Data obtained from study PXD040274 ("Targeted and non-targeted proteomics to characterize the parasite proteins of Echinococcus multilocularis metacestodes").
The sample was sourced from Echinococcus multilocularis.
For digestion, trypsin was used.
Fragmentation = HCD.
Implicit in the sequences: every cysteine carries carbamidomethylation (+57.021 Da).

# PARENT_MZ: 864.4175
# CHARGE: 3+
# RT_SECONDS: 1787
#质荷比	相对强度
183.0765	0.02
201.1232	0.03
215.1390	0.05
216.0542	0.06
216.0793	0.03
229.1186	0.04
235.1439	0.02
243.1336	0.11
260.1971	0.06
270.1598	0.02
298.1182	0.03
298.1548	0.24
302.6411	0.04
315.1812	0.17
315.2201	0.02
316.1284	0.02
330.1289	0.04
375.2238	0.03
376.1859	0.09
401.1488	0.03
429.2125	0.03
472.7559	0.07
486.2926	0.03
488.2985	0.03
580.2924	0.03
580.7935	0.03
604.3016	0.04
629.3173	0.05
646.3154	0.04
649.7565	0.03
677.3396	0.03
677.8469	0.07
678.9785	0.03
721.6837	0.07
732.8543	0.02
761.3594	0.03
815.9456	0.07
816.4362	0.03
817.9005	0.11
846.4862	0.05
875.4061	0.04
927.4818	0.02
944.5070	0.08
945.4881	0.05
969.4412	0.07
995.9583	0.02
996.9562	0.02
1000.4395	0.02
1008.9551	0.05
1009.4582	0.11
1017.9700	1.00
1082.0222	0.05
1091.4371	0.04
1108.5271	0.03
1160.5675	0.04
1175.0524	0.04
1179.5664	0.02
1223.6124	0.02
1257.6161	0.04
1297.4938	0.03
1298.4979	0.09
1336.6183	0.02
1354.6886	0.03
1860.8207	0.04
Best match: IEWKPGMDLTEMTDNGREGQKR (0.99)
Formula: C108H175N33O37S2
Theoretical neutral mass: 2590.2268 Da
Precursor error: +1.5 ppm
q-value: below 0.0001
Species: Echinococcus multilocularis
Precursor neutral mass: 2590.231 Da
Assigned peaks: 201.1232: internal DL-CO; 215.1390: a2; 229.1186: internal DL; 243.1336: b2; 298.1182: internal EW-H2O; 315.1812: internal WK; 316.1284: internal EW; 401.1488: internal PGMD; 429.2125: b3; 472.7559: y8 2+; 488.2985: y4; 580.7935: y10 2+; 646.3154: y11 2+; 721.6837: y19 3+; 761.3594: y13 2+; 817.9005: y14 2+; 875.4061: y15 2+; 927.4818: y8-NH3; 944.5070: y8; 969.4412: y17 2+; 1008.9551: y18-H2O 2+; 1009.4582: y18-NH3 2+; 1017.9700: y18 2+; 1082.0222: y19 2+; 1160.5675: y10; 1175.0524: y20 2+